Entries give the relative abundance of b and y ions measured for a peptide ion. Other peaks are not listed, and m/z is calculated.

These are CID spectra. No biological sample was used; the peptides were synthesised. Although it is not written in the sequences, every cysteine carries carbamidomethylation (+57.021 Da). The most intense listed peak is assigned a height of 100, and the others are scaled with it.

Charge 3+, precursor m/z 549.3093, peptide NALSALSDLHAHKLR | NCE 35
175.119   1 "y(1)"
186.087   6 "b(2)"
288.203   1 "y(2)"
299.171   14 "b(3)"
312.701   1 "y(5)^2+"
381.230   2 "y(6)^2+"
386.203   4 "b(4)"
416.298   1 "y(3)"
437.772   7 "y(7)^2+"
457.241   7 "b(5)"
495.286   6 "y(8)^2+"
511.767   4 "b(10)^2+"
538.802   10 "y(9)^2+"
570.325   2 "b(6)"
595.344   17 "y(10)^2+"
624.394   3 "y(5)"
630.862   23 "y(11)^2+"
657.357   7 "b(7)"
674.378   100 "y(12)^2+"
679.862   2 "b(13)^2+"
730.920   72 "y(13)^2+"
736.404   2 "b(14)^2+"
766.439   15 "y(14)^2+"
772.384   3 "b(8)"

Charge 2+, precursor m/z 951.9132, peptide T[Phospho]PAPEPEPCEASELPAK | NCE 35
315.203   7 "y(3)"
350.111   2 "b(3)"
428.287   4 "y(4)"
551.266   3 "y(10)^2+"
557.329   1 "y(5)"
576.207   5 "b(5)"
644.361   2 "y(6)"
664.314   22 "y(12)^2+"
715.398   4 "y(7)"
777.361   100 "y(14)^2+"
802.302   4 "b(7)"
812.880   34 "y(15)^2+"
844.441   1 "y(8)"
861.406   4 "y(16)^2+"
1101.525   23 "y(10)"
1230.567   1 "y(11)"
1327.620   27 "y(12)"
1475.540   2 "b(13)"
1553.715   14 "y(14)"
1588.624   3 "b(14)"

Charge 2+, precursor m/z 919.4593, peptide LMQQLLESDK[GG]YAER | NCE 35
304.162   5 "y(2)"
373.190   6 "b(3)"
375.199   14 "y(3)"
501.249   8 "b(4)"
538.262   26 "y(4)"
612.796   3 "y(9)^2+"
614.333   24 "b(5)"
669.338   2 "y(10)^2+"
727.417   22 "b(6)"
732.364   4 "b(11)^2+"
733.368   3 "y(11)^2+"
767.882   1 "b(12)^2+"
780.400   50 "y(5)"
797.397   16 "y(12)^2+"
832.403   3 "b(13)^2+"
856.460   23 "b(7)"
862.917   51 "y(13)^2+"
895.427   30 "y(6)"
943.492   6 "b(8)"
982.459   92 "y(7)"
1058.519   11 "b(9)"
1111.501   100 "y(8)"
1224.585   91 "y(9)"
1300.657   10 "b(10)"
1337.670   38 "y(10)"
1463.720   10 "b(11)"
1465.728   15 "y(11)"
1534.757   6 "b(12)"
1593.787   2 "y(12)"
1663.800   11 "b(13)"